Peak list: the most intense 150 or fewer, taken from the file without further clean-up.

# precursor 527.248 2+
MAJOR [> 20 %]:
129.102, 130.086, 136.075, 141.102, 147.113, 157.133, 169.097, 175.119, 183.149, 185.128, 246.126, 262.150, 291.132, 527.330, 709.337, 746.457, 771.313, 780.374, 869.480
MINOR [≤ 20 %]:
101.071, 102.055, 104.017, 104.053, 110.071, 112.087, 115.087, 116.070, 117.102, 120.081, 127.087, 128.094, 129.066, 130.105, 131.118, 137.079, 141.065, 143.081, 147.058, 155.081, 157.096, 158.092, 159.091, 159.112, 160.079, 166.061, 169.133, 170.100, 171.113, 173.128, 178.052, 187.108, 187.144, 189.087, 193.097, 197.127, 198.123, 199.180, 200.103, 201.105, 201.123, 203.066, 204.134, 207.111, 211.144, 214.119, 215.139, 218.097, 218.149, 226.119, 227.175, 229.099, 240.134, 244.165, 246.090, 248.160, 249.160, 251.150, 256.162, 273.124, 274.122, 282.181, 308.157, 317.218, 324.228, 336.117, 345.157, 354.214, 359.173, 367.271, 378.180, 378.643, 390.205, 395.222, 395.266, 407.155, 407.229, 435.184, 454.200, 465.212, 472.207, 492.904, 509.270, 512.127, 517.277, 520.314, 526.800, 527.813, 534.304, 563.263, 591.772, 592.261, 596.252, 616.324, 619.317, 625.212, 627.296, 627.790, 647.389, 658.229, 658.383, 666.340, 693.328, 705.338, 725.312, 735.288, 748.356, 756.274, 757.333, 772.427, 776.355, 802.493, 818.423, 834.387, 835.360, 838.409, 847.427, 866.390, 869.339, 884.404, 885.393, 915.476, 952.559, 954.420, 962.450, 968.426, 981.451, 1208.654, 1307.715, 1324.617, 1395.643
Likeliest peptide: VC(pam)ALMSC(cam)AK
Conf.: strong
Other contenders: none in contention
Molecular formula: C42H76N12O13S3
Calculated mass: 1052.4817 Da
Matched intensity: 19%
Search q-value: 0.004
Species: Mus musculus
Interpreted peaks: [(104.053, "imm(M)"), (129.102, "y1-H2O"), (130.086, "y1-NH3"), (130.105, "y1-H2O iso1"), (147.113, "y1"), (201.123, "y2-NH3"), (218.149, "y2"), (246.126, "a2"), (274.122, "b2"), (345.157, "b3"), (378.180, "y3"), (465.212, "y4"), (596.252, "y5"), (709.337, "y6"), (780.374, "y7"), (954.420, "y8")]

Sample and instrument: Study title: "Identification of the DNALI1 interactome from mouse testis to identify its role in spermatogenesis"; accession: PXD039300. Origin (species): Mus musculus. Sample conditions: material: testis; genotype: wild type; treatment: anti-DNALI1 immunoprecipitation; extract: anti-DNALI1 immunoprecipitate; method: Orbitrap Fusion HCD DDA. Cleavage enzyme: trypsin. These are deconvoluted peaks, so an ion of higher charge, the precursor included, can appear at its 1+ m/z.